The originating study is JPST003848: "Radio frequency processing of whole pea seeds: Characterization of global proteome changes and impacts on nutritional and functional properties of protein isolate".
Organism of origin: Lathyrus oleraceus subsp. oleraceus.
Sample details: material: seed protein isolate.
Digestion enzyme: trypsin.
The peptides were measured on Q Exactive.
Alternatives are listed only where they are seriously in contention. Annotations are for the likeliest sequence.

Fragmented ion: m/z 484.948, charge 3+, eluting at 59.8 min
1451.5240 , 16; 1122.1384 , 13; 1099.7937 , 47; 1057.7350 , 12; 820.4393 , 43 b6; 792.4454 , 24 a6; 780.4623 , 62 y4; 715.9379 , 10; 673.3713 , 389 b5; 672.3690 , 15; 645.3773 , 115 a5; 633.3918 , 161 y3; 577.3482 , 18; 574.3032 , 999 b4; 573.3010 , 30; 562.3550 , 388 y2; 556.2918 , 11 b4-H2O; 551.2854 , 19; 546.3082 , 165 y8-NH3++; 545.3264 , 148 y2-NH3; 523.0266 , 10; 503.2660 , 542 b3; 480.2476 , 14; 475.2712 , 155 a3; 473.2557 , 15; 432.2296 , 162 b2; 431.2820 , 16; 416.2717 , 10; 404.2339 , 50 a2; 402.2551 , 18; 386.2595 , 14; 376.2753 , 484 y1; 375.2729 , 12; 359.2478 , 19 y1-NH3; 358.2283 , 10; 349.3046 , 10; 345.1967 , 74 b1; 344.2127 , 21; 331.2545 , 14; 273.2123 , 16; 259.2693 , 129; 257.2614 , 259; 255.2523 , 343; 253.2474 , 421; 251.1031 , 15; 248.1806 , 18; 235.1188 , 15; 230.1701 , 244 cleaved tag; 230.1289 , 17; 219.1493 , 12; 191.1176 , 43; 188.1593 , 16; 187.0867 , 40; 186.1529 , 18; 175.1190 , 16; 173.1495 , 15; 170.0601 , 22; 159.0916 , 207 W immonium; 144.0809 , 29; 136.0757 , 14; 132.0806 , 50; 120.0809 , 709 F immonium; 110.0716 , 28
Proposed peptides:
* [TMT6plex]-DSAAVFAWK[TMT6plex]	99%
Modified residues: a TMT 6/10/11-plex tag on the N-terminus and a TMT 6/10/11-plex tag on K9; Monoisotopic mass: 1451.8178 Da; Matched intensity: 73%; Cleavages seen: 8 of 8; Observed mass: 1451.822 Da